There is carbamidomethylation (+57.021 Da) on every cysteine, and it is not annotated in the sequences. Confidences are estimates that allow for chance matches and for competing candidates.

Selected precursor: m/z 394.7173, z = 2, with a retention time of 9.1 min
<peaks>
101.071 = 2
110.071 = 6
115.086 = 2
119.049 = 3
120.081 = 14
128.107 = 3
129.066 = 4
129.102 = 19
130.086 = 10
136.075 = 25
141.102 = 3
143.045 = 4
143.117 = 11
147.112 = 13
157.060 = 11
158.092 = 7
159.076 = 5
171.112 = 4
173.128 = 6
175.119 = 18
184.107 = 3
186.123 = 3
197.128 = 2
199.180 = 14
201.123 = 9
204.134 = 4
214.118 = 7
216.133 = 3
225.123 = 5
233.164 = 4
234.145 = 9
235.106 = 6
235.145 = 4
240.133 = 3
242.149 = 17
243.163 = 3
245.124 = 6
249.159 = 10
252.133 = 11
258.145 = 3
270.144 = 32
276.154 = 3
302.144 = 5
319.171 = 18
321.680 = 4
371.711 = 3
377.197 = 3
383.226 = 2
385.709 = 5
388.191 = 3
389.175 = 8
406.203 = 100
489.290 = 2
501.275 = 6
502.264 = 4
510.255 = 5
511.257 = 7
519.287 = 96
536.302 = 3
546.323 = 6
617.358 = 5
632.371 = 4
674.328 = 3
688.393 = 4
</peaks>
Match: (fo)-QIISGSR
How sure: strong, 90%
Alternatives: none found
Mods: formylation on the N-terminus | Chemical formula: C32H57N11O12 | Share of listed intensity explained: 62% | Measured neutral mass: 787.420 Da
Labelled peaks: y1 at 175.119, y3 at 319.171, y4 at 406.203, y5 at 519.287, y6 at 632.371, b1 at 157.060, b2 at 270.144, b3 at 383.226, y1-NH3 at 158.092, y2-NH3 at 245.124, y3-NH3 at 302.144, y4-H2O at 388.191, y4-NH3 at 389.175, y5-H2O at 501.275, y5-NH3 at 502.264, b2-H2O at 252.133, b5-NH3 at 510.255, a1 at 129.066, a2 at 242.149, prec-H2O++ at 385.709, IS-CO internal at 173.128, IS internal at 201.123, ISG-H2O internal at 240.133, ISG internal at 258.145, imm. Q at 101.071

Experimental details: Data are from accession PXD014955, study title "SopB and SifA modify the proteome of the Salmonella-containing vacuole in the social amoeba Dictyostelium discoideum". Organisms in this study: Dictyostelium discoideum and Salmonella enterica subsp. enterica serovar Typhimurium str. 14028S. Sample details: fraction: gel slice 7. Digestion enzyme: trypsin. Instrument: Q Exactive, HCD.